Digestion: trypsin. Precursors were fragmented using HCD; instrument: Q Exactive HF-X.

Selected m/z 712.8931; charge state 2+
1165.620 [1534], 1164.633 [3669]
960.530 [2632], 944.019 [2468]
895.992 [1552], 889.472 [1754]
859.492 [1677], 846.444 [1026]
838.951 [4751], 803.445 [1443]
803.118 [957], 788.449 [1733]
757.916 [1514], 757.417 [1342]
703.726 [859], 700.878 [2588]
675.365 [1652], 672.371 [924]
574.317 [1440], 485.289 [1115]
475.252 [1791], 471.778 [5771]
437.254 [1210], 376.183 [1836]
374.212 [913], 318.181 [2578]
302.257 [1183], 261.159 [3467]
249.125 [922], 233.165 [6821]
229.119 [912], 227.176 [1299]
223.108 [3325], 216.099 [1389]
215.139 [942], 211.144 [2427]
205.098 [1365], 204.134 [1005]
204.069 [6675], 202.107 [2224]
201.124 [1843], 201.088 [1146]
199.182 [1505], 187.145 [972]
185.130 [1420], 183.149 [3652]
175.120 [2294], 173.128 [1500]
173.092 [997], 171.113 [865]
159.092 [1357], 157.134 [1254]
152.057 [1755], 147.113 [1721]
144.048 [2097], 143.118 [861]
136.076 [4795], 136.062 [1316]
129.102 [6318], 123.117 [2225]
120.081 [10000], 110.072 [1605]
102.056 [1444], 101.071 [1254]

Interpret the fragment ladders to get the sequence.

A precursor at m/z 712.8931 with charge 2+ means a neutral mass of 1423.772 Da.

From a start of water plus a proton (19.018), the y ions read from the C-terminal end:
y1 147.113: +128.095 = K
y2 204.134: +57.021 = G
y4 376.183: +172.049 = a mass that would fit D + G
y5 475.252: +99.069 = V
y6 574.317: +99.065 = V
y7 675.365: +101.048 = T
y8 788.449: +113.084 = L/I
y9 859.492: +71.043 = A
y10 960.530: +101.038 = T
y12 1164.633: +204.103 = a mass that would fit F + G
The last y ion falls 260.15 short of MH+, which corresponds to a mass that would fit F + L/I

b ladder from the N-terminus, baseline proton = 1.007:
b2 261.159: +260.152 = a mass that would fit F + L/I
b3 318.181: +57.022 = G

Across the two ladders, b 318.181 to the complement of y 960.530: 147.08 = F

So far the sequence reads [260.152]GFTALTVV[172.049]GK, with masses in place of the unread parts. Read L as L or I.

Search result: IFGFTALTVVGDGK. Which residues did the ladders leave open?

IF accounts for the 260.152 gap (calc. 260.152).
GD accounts for the 172.049 gap (calc. 172.048).
Peptide mass: 1423.771 Da (calculated).

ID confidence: 0.99
Labelled peaks:
147.113 y1
204.134 y2
376.183 y4
475.252 y5
574.317 y6
675.365 y7
788.449 y8
859.492 y9
960.530 y10
1164.633 y12
261.159 b2
318.181 b3
129.102 y1-H2O
233.165 a2
120.081 imm(F)